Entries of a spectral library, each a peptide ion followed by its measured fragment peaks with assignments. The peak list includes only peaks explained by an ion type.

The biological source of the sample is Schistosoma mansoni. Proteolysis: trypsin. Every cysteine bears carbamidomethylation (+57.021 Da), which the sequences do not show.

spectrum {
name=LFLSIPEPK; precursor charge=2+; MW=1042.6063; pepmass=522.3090
n	m/z	Abundance (%)	Annotation
1	84.045	4.8	Imm-E-H2O
2	84.081	14.5	Imm-K-NH3
3	86.097	100.0	Imm-L/I
4	102.055	2.6	Imm-E
5	120.081	59.4	Imm-F
6	129.102	19.0	y1-H2O
7	147.112	9.3	y1
8	173.128	2.7	int. LS-CO
9	183.113	2.1	int. LS-H2O
10	183.148	3.7	int. IP-CO
11	199.108	2.7	int. PE-CO
12	201.123	5.4	int. LS
13	211.144	2.4	int. IP
14	226.155	5.1	y2-H2O
15	227.102	6.4	int. PE
16	233.164	31.3	a2
17	244.165	38.3	y2
18	261.159	12.5	b2
19	470.260	20.5	y4
20	583.344	2.0	y5
21	670.377	3.8	y6
22	783.459	5.0	y7
}
Chance of being right: 99%

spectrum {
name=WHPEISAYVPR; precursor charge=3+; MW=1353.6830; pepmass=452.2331
n	m/z	Abundance (%)	Annotation
1	102.055	7.3	Imm-E
2	110.071	84.0	Imm-H
3	112.087	6.8	Imm-R-NH3
4	136.076	97.6	Imm-Y
5	158.092	12.4	y1-NH3
6	175.119	65.3	y1
7	197.128	6.4	int. VP
8	199.108	8.7	int. PE-CO
9	201.123	11.8	int. IS
10	227.102	25.1	int. PE
11	255.145	46.8	y2-NH3
12	272.171	81.3	y2
13	296.151	8.6	a2
14	322.139	6.3	int. SAY
15	324.145	100.0	b2
16	340.187	7.6	int. PEI
17	346.149	9.8	int. HPE-H2O
18	364.161	8.7	int. HPE
19	371.240	42.3	y3
20	534.303	85.4	y4
21	550.238	17.6	b4
22	605.338	33.2	y5
23	635.327	8.5	a5
24	663.322	6.5	b5
25	692.372	25.4	y6
26	732.344	7.0	b6-H2O
}
Chance of being right: 99%

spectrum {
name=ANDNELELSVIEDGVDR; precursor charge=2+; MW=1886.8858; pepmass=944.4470
n	m/z	Abundance (%)	Annotation
1	175.119	88.2	y1
2	186.088	14.8	b2
3	446.235	100.0	y4
4	544.199	14.2	b5
5	561.260	22.1	y5
6	690.308	28.0	y6
7	803.390	49.5	y7
8	989.490	78.8	y9
9	1102.574	44.9	y10
10	1231.611	90.5	y11
11	1344.687	53.9	y12
}
Chance of being right: 99%

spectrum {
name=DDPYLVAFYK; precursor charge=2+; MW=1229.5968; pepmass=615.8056
n	m/z	Abundance (%)	Annotation
1	86.097	61.3	Imm-L/I
2	88.040	11.2	a1
3	120.081	25.6	Imm-F
4	129.102	27.6	y1-H2O
5	130.086	20.5	y1-NH3
6	136.076	69.8	Imm-Y
7	147.112	35.9	y1
8	171.112	6.5	int. VA
9	185.165	7.3	int. LV-CO
10	203.066	23.6	a2
11	213.159	14.8	int. LV
12	219.113	8.6	int. AF
13	231.061	11.4	b2
14	233.128	100.0	int. PY-CO
15	249.159	9.4	int. YL-CO
16	261.123	59.0	int. PY
17	277.154	15.3	int. YL
18	284.196	20.3	int. LVA
19	292.165	6.6	y2-H2O
20	310.103	8.1	b3-H2O
21	310.176	57.6	y2
22	318.181	13.7	int. VAF
23	328.113	15.0	b3
24	374.207	31.3	int. PYL
25	376.223	9.0	int. YLV
26	382.174	8.0	int. AFY
27	447.259	7.4	int. YLVA
28	457.240	33.8	y3
29	473.276	5.9	int. PYLV
30	528.280	43.7	y4
31	544.313	8.5	int. PYLVA
32	627.350	34.7	y5
33	691.377	6.1	int. PYLVAF
34	740.432	49.9	y6
35	903.495	36.7	y7
36	1000.540	12.0	y8
}
Chance of being right: 99%

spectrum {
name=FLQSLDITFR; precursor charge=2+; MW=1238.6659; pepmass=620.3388
n	m/z	Abundance (%)	Annotation
1	101.071	25.1	Imm-Q
2	120.081	100.0	Imm-F
3	173.128	7.3	int. SL-CO
4	175.119	28.3	y1
5	183.113	4.2	int. SL-H2O
6	187.144	7.3	int. IT-CO
7	197.128	6.4	int. IT-H2O
8	198.087	4.4	int. QS-H2O
9	201.123	15.3	int. SL
10	215.139	13.5	int. IT
11	216.098	5.9	int. QS
12	229.118	6.3	int. LD
13	233.164	39.3	a2
14	242.149	4.4	int. LQ
15	249.122	3.8	int. TF
16	261.158	8.6	b2
17	305.160	3.9	y2-NH3
18	317.175	7.1	y5-H2O++
19	322.188	4.4	y2
20	406.208	4.0	y3-NH3
21	423.232	11.9	y3
22	536.319	29.7	y4
23	651.347	17.5	y5
24	764.433	10.6	y6
25	851.462	38.6	y7
26	961.512	16.0	y8-H2O
27	962.497	17.7	y8-NH3
28	979.521	20.0	y8
}
Chance of being right: 99%